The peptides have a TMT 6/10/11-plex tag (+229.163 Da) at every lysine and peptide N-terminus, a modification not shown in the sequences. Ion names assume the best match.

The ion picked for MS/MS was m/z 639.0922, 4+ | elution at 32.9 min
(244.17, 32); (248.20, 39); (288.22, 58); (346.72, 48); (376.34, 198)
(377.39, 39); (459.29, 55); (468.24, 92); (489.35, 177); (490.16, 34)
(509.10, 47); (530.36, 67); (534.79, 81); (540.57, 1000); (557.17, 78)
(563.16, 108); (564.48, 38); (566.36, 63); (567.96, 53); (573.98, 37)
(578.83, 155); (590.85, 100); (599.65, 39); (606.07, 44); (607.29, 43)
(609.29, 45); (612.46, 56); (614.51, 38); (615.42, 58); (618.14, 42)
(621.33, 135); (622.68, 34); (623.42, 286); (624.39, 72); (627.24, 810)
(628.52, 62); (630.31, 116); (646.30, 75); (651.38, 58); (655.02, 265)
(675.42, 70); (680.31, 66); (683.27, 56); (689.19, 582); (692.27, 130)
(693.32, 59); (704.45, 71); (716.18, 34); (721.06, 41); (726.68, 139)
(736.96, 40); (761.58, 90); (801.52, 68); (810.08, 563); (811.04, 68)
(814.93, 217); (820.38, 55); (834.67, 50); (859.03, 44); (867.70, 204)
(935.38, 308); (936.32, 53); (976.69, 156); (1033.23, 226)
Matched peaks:
376.34 y1
489.35 y2
590.85 y8²⁺
655.02 y9²⁺
704.45 y10²⁺
761.58 y11²⁺
810.08 y12²⁺
540.57 y12³⁺
867.70 y13²⁺
578.83 y13³⁺
621.33 y14³⁺
726.68 y17³⁺
563.16 b3
692.27 b4
820.38 b5
935.38 b6
468.24 b6²⁺
623.42 b9²⁺
736.96 b11²⁺
976.69 b15²⁺
1033.23 b16²⁺
377.39 y1 iso1
490.16 y2 iso1
693.32 b4 iso1
936.32 b6 iso1
Possible peptides:
1) M(ox)DAEQDPNVQVDHLNLLK (almost certain)
Modified residues: oxidation on M1; Chemical formula: C104[13C]8H183N27[15N]2O36S; Precursor mass error: +3.4 ppm; Explained intensity: 57%; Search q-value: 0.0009

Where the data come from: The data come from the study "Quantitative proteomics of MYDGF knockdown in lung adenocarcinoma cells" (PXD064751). The origin of the sample is Homo sapiens. The proteins were cleaved with trypsin. Tandem mass spectra were obtained on Orbitrap Fusion Lumos by means of CID fragmentation. Fragment tolerance: 0.5 m/z.